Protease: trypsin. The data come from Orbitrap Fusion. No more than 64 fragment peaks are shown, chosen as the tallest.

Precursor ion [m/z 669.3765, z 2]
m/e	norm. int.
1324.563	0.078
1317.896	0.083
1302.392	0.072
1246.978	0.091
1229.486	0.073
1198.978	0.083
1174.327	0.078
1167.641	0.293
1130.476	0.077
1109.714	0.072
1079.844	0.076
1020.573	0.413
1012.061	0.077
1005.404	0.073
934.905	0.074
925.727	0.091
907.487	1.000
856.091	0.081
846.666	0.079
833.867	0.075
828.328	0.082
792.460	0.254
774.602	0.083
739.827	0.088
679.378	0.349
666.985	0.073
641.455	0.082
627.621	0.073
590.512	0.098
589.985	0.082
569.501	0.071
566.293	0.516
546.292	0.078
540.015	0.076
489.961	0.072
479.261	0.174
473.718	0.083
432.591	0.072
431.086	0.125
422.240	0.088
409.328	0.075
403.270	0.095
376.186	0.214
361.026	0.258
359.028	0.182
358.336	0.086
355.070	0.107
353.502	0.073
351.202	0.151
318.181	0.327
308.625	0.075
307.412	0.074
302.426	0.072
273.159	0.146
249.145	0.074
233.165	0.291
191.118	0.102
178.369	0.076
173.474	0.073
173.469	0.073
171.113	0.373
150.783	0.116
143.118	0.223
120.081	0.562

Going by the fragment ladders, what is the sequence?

At charge 2+, a precursor m/z of 669.3765 gives a neutral mass of 1336.738 Da.

Reading the y ions from the C-terminus, with water plus a proton (19.018) as the start:
y ion 351.202: +332.184 = residues left unassigned
y ion 422.240: +71.038 = A
y ion 479.261: +57.021 = G
y ion 566.293: +87.032 = S
y ion 679.378: +113.085 = L/I
y ion 792.460: +113.082 = L/I
y ion 907.487: +115.027 = D
y ion 1020.573: +113.086 = L/I
y ion 1167.641: +147.068 = F
Intact peptide (MH+) less the final y ion: 170.10 = maybe A + V, or G + L/I; order not shown

b series, reading in from the N-terminus, initial value a proton (1.007):
b2 171.113: +170.106 = maybe A + V, or G + L/I; order not shown
b3 318.181: +147.068 = F
b5 546.292: +228.111 = maybe D + L/I, or E + V, or M + P; order not shown

What the steps support is [170.106 Da]FLDLLSGA[332.184 Da]; they leave the rest open. I and L are not distinguished.

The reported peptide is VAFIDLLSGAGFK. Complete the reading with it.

170.106 = VA (calculated 170.106)
332.184 = GFK (calculated 332.185)
The peptide's calculated mass is 1336.739 Da.

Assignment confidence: 99%
Assignments:
y3+ 351.202
y4+ 422.240
y5+ 479.261
y6+ 566.293
y7+ 679.378
y8+ 792.460
y9+ 907.487
y10+ 1020.573
y11+ 1167.641
b2+ 171.113
b3+ 318.181
b5+ 546.292
a2+ 143.118
int FID 376.186
F immonium 120.081